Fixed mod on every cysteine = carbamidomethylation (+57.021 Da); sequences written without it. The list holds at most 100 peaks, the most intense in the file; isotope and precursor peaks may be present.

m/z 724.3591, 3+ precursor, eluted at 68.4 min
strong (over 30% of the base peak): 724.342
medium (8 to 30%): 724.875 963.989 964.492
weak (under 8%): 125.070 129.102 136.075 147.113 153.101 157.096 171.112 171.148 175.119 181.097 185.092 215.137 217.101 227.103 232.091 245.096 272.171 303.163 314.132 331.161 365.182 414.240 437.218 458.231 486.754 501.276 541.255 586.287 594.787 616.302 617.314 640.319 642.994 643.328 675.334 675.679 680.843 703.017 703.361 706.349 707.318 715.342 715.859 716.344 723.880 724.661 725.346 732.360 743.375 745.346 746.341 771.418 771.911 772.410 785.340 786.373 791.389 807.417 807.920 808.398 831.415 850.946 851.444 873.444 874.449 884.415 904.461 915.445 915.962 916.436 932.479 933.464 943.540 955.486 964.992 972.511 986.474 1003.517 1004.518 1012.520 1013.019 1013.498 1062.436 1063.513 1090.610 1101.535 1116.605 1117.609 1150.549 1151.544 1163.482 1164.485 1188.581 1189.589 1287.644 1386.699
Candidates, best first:
1. M(+15.99)PPESAGVVVSEVKEDSPAAR (0.99)
Mods: oxidation on M1 | Molecular formula: C91H151N25O34S | Calculated mass: 2170.0576 Da | Precursor error: -1.0 ppm | Share of listed intensity explained: 34% | Backbone bonds with an ion: 17 of 20 | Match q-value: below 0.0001 | Neutral mass: 2170.055 Da
What each peak is:
175.119  y1
414.240  y4
501.276  y5
616.302  y6
745.346  y7
873.444  y8
437.218  y8^2
972.511  y9
486.754  y9^2
1101.535  y10
1188.581  y11
594.787  y11^2
1287.644  y12
1386.699  y13
771.911  y15^2
807.417  y16^2
850.946  y17^2
915.445  y18^2
963.989  y19^2
642.994  y19^3
1012.520  y20^2
245.096  b2
785.340  b8
884.415  b9
955.486  y9-NH3
586.287  y11-NH3^2
1003.517  y20-H2O^2
181.097  b2-CH4SO
217.101  a2
314.132  internal PES
643.328  y19^3 M+1
772.410  y15^2 M+1
807.920  y16^2 M+1
851.444  y17^2 M+1
874.449  y8 M+1
964.492  y19^2 M+1
964.992  y19^2 M+2
1013.019  y20^2 M+1
1189.589  y11 M+1

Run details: Digested with trypsin. Note that the data were acquired on Orbitrap Exploris 480 with HCD fragmentation.